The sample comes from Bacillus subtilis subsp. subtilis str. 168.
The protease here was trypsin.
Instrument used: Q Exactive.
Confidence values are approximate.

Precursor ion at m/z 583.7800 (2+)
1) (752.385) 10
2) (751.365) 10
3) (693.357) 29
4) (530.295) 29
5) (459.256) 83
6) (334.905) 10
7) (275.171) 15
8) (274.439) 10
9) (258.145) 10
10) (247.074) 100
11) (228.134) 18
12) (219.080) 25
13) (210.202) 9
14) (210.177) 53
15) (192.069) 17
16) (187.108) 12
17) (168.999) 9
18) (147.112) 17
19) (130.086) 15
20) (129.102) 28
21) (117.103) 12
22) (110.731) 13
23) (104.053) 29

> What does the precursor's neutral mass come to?
The calculation (m/z − 1.00728) × 2 returns 1165.545 Da.

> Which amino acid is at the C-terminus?
The residue is lysine (K).

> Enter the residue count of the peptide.
10 residues in total.

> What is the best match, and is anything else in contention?
#1 MDVQYAPSQK, probability 0.99

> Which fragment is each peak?
147.112	y_1
275.171	y_2
459.256	y_4
530.295	y_5
693.357	y_6
247.074	b_2
129.102	y_1-H2O
130.086	y_1-NH3
258.145	y_2-NH3
219.080	a_2
228.134	VQ internal
104.053	imm(M)

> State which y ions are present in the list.
y1, y2, y4, y5 and y6.

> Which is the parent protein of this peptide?
ATP-dependent RecD2 DNA helicase (recD2, O34481), residues 342 to 351.